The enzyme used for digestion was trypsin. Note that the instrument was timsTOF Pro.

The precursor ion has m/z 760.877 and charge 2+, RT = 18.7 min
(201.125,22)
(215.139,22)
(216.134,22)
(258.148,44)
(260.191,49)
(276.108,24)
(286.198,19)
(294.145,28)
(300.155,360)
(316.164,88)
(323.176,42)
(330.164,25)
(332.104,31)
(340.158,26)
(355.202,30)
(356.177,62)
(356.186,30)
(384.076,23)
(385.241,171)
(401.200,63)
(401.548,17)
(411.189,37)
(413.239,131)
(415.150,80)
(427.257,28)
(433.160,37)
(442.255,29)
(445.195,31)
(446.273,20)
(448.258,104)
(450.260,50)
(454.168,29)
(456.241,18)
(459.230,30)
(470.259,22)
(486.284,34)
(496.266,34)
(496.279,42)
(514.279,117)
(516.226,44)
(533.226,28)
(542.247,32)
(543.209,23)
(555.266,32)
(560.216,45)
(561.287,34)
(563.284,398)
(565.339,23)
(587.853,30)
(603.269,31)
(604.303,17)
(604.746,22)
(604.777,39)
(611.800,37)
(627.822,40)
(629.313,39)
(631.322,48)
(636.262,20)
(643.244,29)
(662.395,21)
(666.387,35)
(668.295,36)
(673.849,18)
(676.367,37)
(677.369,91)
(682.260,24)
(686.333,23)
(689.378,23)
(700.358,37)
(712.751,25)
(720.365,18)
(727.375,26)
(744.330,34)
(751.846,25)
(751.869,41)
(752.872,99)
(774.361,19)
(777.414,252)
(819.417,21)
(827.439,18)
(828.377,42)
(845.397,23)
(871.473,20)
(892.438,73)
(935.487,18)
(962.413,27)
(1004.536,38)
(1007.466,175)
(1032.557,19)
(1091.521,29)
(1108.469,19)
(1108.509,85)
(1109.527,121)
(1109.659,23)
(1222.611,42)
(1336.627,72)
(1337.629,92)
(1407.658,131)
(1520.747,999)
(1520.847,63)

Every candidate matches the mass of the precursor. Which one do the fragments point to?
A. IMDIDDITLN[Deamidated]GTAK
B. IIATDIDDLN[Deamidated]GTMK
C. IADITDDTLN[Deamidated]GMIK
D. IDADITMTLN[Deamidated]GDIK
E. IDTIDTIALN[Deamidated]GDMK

C. Ion types: b and y; matched: 1 for A, 3 for B, 15 for C, 4 for D and 2 for E.

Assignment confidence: 99%
Peak assignments:
- 300.155: b(3)
- 330.164: int(DIT)
- 385.241: a(4)
- 401.200: int(ADIT)
- 413.239: b(4)
- 445.195: int(DITD)
- 448.258: y(4)
- 496.279: b(5)-H2O
- 514.279: b(5)
- 563.284: y(5)
- 629.313: b(6)
- 676.367: y(6)
- 744.330: b(7)
- 751.869: prec-H2O²⁺
- 777.414: y(7)
- 845.397: b(8)
- 892.438: y(8)
- 1007.466: y(9)
- 1108.509: y(10)
- 1336.627: y(12)
- 1337.629: y(12) isotope
- 1407.658: y(13)
- 1520.747: prec